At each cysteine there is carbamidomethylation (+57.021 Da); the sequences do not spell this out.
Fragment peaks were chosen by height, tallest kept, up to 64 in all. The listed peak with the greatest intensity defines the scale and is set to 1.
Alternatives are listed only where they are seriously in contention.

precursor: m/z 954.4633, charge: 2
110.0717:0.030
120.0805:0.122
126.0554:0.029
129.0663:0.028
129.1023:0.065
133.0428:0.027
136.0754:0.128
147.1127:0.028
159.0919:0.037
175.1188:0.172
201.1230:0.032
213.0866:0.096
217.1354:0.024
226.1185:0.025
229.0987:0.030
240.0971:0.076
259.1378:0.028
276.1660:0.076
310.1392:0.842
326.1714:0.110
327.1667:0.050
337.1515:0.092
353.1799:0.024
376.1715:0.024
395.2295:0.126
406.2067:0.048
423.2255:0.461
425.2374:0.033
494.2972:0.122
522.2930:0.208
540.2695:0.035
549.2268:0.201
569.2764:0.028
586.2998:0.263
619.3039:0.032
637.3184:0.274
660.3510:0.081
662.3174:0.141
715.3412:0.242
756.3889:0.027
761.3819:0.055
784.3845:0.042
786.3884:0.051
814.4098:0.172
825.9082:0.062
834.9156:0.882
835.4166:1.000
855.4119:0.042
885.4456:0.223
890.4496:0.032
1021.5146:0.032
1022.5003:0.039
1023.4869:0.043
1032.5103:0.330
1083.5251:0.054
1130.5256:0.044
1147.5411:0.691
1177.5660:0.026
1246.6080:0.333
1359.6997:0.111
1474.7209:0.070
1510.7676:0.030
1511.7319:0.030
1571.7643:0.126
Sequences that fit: {"[Gln->pyro-Glu]-QQPPDLVDFAVEYFTR": "99%"}
Mods: cyclisation to pyroglutamate on the N-terminus; Formula: C89H126N20O27; Monoisotopic mass: 1906.9101 Da; Error: +1.0 ppm; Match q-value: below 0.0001; Protein match: cAMP-dependent protein kinase type II-alpha regulatory subunit (Prkar2a, P12367); Stretches of unproven order: Q1-Q2, Y13-F14
Matched peaks:
- y14++ isotope, 835.4166
- y14++, 834.9156
- internal PPD, 310.1392
- y9+, 1147.5411
- internal PPDL, 423.2255
- y10+, 1246.6080
- y8+, 1032.5103
- internal PPDLVD, 637.3184
- y4+, 586.2998
- y5+, 715.3412
- y7+, 885.4456
- internal PPDLV, 522.2930
- b5+, 549.2268
- y1+, 175.1188
- y6+, 814.4098
- b6+, 662.3174
- Imm-Y, 136.0754
- y13+, 1571.7643
- Imm-F, 120.0805
- y11+, 1359.6997
- internal PDL, 326.1714
- internal PD, 213.0866
- b3+, 337.1515
- b2+, 240.0971
- y2+, 276.1660
- y12+, 1474.7209
- y14-H2O++, 825.9082
- b7+, 761.3819
- y13++, 786.3884
- y3-NH3+, 406.2067
- y9-NH3+, 1130.5256
- b9+, 1023.4869
- internal PDLVD, 540.2695
- internal PDLV, 425.2374
- y4-NH3+, 569.2764
- y2-NH3+, 259.1378
- internal QP, 226.1185

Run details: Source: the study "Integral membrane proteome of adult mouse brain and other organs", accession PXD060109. The sample was sourced from Mus musculus. Digestion enzyme: trypsin.